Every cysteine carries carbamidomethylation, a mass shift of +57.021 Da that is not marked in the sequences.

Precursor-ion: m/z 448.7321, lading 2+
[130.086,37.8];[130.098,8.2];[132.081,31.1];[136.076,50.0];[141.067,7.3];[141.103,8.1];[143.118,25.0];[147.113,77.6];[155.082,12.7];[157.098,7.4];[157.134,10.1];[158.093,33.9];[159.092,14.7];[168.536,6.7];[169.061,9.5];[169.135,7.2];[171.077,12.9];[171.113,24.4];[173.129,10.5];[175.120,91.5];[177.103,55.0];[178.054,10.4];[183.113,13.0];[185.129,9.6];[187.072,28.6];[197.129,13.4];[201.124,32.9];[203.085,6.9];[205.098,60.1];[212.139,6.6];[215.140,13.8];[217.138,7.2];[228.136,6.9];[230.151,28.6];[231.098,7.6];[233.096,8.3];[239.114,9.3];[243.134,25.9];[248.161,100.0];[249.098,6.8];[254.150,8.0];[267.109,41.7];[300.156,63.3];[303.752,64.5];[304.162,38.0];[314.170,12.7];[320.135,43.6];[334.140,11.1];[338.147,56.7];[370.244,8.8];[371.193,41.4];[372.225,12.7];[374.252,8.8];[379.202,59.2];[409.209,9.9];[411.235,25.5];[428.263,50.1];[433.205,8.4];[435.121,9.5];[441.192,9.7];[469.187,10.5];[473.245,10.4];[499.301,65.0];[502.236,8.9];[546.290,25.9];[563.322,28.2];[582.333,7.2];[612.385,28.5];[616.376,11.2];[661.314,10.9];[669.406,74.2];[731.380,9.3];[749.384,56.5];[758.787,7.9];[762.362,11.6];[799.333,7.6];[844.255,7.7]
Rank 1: FGELAMTK (confident, 99%)
Modified residues: none
Formula: C40H65N9O12S
Theoretical neutral mass: 895.4473 Da
Mass error: +2.6 ppm
Explained intensity: 34%
Bond coverage: 6 of 7
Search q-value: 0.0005
Precursor neutral mass: 895.450 Da
Order not fixed by the main ion series: L4-A5
Annotated peaks: [(130.086, "y1-17"), (147.113, "y1"), (177.103, "a2"), (205.098, "b2"), (230.151, "y2-18"), (248.161, "y2"), (300.156, "GEL internal"), (314.170, "ELA internal"), (334.140, "b3"), (371.193, "GELA internal"), (379.202, "y3"), (563.322, "y5"), (731.380, "y7-18"), (749.384, "y7")]
Probably co-isolated: HEAMITDLEER, 3+, precursor 448.55. Ions: y1 175.120, b2 267.109, y2 304.162, b3 338.147, y3 433.205, b4 469.187, y4 546.290, y5 661.314, y6 762.362

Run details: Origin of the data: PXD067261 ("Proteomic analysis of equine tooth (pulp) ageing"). The sample was prepared from Equus caballus. Experimental condition: material: dental pulp of cheek tooth; extract: guanidine hydrochloride extract. Proteolysis: trypsin. The measurements were made on Q Exactive HF.